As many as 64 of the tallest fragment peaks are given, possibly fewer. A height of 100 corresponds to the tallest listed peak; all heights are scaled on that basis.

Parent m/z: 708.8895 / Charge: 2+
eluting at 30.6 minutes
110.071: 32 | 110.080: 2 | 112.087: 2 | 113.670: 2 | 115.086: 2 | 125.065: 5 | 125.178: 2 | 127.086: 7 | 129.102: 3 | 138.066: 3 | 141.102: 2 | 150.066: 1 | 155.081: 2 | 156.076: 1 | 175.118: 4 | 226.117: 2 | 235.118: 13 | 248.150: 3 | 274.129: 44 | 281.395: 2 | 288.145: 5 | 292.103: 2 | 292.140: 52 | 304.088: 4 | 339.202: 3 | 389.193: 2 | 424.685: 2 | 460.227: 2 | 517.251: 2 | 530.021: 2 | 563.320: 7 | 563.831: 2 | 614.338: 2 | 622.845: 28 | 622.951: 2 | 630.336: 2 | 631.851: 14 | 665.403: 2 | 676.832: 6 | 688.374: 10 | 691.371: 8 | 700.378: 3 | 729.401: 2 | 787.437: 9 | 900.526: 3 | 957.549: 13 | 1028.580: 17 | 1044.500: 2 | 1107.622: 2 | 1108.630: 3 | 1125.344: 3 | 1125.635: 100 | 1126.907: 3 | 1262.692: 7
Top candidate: GPHPAGLVGTQINR (99%)
Modifications: none
Mass error: +0.8 ppm
Cleavages seen: 8 of 13
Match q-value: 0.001
Termini: one end was not made by the enzyme
Annotated peaks: y1 +R at 175.118 | y6 at 688.374 | y7 +V at 787.437 | y8 +L at 900.526 | y9 +G at 957.549 | y10 +A at 1028.580 | y11 +P at 1125.635 | y11(2+) at 563.320 | y12 +H at 1262.692 | y12(2+) at 631.851 | b2 +GP at 155.081 | b3 +H at 292.140 | b4 +P at 389.193 | b5 +A at 460.227 | b6 +G at 517.251 | b7 +L at 630.336 | b8 +V at 729.401 | y11-H2O at 1107.622 | y12-H2O(2+) at 622.845 | b3-H2O at 274.129 | a2 at 127.086 | p-NH3(2+) at 700.378 | int(PAG) at 226.117 | int(PH) at 235.118 | int(PAGL) at 339.202 | immonium H at 110.071 | immonium R-NH3 at 112.087

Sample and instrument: The sample was prepared from Maribacter sp. MAR_2009_72. Sample details: strain: MAR_2009_72 (DSM 29384); material: cells; medium: HaHa_100V with 0.3 g/L casamino acids; treatment: galactose; dose: 2 g/L; time: harvest at OD600 0.25. Enzyme: trypsin. MS2 spectra: HCD, acquired on Q Exactive HF.